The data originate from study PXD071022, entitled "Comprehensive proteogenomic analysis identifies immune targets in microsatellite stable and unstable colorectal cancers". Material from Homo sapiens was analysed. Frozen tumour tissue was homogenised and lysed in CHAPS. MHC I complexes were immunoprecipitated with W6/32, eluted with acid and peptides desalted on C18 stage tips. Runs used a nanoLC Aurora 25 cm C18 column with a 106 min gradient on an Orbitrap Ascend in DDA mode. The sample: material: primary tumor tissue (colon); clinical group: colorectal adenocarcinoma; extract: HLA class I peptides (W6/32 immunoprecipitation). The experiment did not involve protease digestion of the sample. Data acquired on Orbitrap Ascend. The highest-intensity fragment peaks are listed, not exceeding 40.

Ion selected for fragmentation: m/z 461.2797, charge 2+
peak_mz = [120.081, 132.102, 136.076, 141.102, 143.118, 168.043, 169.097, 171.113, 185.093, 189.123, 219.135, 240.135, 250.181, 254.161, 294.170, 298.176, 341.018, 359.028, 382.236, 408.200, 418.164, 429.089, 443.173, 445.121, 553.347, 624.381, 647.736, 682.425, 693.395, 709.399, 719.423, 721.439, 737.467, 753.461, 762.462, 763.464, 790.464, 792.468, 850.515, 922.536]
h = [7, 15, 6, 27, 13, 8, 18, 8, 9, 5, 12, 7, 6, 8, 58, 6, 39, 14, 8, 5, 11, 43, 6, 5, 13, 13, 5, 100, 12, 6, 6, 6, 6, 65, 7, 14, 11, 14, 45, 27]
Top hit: APASPLRPL (prob. 0.60); alternatively APAPRPSLL (prob. 0.40)
The fragments do not clearly separate these candidates.
Observed mass: 920.545 Da
Peak identities (best match):
* 132.10 = y1
* 141.10 = a2
* 169.10 = b2
* 185.09 = SP internal
* 240.14 = b3
* 254.16 = RP internal
* 298.18 = SPL internal
* 682.43 = y6
* 753.46 = y7
* 762.46 = a8
* 790.46 = b8
* 850.52 = y8